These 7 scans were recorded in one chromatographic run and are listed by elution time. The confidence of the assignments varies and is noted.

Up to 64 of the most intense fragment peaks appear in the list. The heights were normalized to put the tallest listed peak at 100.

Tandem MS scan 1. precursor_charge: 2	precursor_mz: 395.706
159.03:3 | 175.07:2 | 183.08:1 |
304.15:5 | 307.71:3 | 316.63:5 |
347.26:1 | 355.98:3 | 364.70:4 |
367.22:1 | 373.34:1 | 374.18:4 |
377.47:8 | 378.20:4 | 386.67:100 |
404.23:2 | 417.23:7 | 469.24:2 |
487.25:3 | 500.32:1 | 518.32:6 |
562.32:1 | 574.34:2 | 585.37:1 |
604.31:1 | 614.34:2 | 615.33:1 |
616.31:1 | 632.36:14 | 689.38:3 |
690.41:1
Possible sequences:
1. GTNTIER	95%
Fragment ions:
ion	m/z
parent-H2O^2	386.67
y5	632.36
y3	417.23
y4	518.32
y5^2	316.63
y2	304.15
b4	374.18
y5-H2O^2	307.71
b5	487.25
b2	159.03
b5-H2O	469.24
y1	175.07
b6	616.31

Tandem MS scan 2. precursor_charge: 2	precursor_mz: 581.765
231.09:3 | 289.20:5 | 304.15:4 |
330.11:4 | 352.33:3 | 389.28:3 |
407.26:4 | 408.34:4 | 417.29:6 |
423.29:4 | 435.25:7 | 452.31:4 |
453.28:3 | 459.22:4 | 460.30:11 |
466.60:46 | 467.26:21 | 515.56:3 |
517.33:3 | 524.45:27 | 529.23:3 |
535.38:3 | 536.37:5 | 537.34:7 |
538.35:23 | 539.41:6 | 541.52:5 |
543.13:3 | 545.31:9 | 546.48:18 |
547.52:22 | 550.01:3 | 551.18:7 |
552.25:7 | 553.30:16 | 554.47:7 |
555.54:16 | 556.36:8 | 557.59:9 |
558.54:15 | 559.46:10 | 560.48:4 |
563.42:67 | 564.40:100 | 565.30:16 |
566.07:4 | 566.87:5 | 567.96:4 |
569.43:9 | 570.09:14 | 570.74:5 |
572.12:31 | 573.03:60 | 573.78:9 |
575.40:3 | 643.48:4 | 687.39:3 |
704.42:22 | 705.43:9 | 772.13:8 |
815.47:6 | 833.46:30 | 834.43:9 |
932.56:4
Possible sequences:
1. DDVEEDANKK	95%
Fragment ions:
ion	m/z
parent-H2O^2	573.03
y8^2	466.60
y7	833.46
y9^2	524.45
y6	704.42
y4	460.30
y7 iso1	834.43
y6 iso1	705.43
y7-H2O	815.47
y8	932.56
b4	459.22
b3	330.11
y5	575.40
b2	231.09
y6-NH3	687.39
y3	389.28

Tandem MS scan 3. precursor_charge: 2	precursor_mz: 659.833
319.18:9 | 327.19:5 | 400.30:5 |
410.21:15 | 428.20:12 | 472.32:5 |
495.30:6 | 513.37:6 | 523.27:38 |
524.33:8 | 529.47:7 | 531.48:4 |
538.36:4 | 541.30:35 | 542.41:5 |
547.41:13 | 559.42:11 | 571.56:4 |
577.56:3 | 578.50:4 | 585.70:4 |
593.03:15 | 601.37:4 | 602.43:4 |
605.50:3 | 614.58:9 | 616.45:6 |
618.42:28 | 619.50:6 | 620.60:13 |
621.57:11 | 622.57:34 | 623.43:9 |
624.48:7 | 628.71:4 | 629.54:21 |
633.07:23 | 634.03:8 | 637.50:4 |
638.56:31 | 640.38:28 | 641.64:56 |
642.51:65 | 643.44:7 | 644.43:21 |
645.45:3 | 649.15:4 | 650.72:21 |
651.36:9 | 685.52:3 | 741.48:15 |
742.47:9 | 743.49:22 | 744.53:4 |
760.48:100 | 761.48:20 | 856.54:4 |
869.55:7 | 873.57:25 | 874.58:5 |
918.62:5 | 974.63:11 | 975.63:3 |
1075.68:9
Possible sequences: not identified

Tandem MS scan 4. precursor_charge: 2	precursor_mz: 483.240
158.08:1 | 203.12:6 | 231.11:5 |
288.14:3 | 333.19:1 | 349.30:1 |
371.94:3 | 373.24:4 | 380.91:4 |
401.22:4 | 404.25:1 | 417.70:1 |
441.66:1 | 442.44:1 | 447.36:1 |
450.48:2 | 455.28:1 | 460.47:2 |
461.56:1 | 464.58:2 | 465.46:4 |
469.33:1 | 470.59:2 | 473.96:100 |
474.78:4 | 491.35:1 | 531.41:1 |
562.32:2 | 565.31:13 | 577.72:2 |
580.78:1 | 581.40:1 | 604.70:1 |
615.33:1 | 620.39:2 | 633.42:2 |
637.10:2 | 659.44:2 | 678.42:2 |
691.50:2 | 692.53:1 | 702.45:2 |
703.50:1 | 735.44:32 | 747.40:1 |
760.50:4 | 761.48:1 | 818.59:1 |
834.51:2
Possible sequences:
1. MVGLSESSR	75%
Fragment ions:
ion	m/z
parent-H2O^2	473.96
y7	735.44
y5	565.31
a2	203.12
b2	231.11
b4	401.22
a4	373.24
b3	288.14
y8	834.51

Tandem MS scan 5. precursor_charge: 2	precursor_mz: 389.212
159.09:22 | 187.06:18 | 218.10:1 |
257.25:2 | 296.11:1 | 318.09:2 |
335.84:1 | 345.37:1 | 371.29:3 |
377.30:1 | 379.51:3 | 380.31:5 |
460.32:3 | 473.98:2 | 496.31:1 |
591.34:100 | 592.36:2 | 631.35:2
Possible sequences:
1. SVMEIAK	90%
Fragment ions:
ion	m/z
y5	591.34
a2	159.09
b2	187.06
parent-H2O^2	380.31
y4	460.32
y5 iso1	592.36
b6	631.35
y2	218.10

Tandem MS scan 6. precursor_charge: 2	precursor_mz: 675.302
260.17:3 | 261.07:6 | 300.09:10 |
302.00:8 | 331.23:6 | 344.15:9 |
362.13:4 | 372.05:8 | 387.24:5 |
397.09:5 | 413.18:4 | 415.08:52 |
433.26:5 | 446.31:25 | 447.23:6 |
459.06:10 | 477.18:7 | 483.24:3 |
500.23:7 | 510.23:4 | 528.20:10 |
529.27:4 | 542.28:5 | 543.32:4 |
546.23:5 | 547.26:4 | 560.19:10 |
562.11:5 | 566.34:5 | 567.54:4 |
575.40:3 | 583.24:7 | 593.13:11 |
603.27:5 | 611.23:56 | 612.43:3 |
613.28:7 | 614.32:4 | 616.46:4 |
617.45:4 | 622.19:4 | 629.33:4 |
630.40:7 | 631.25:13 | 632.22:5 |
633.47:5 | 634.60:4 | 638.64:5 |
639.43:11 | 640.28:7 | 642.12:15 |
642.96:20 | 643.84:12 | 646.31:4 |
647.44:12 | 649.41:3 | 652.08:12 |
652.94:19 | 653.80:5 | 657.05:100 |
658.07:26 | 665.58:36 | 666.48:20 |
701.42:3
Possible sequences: unknown

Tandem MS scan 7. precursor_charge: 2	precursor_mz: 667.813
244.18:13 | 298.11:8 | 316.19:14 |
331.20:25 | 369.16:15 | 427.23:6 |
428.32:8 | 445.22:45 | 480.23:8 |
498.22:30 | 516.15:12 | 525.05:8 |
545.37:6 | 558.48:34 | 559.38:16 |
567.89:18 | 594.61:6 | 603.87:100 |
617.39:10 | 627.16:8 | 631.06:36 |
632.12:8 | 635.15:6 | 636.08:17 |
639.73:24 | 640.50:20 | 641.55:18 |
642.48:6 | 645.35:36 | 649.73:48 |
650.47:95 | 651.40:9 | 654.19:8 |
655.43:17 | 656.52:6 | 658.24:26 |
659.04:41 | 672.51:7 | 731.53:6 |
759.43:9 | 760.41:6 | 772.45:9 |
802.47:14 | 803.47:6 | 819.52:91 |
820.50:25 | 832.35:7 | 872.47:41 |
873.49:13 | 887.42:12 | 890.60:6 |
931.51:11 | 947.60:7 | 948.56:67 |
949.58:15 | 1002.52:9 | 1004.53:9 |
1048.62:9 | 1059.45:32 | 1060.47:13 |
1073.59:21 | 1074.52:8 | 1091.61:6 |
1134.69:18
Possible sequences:
1. EAGEEFNINSPK	99%
Fragment ions:
ion	m/z
y7	819.52
y8	948.56
y4	445.22
parent-H2O^2	659.04
b8-H2O	872.47
b6-H2O	645.35
y5	558.48
b5-H2O	498.22
y7 iso1	820.50
y3	331.20
b10-H2O	1073.59
y10	1134.69
y10^2	567.89
y6-NH3	655.43
y5 iso1	559.38
b4-H2O	369.16
y8 iso1	949.58
y7-NH3	802.47
y2	244.18
b8-H2O iso1	873.49
b5	516.15
y8-NH3	931.51
b7-H2O	759.43
b9	1004.53
y4-NH3	428.32
y6	672.51
b10	1091.61
y7-NH3 iso1	803.47
b8	890.60
y4-H2O	427.23
y6-NH3 iso1	656.52

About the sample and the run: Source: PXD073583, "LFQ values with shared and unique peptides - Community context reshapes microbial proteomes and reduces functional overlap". Sample details: medium: YCFA medium. The digesting enzyme was trypsin. Fragmentation by CID. Fragment masses are of low resolution, good to about 0.5 m/z.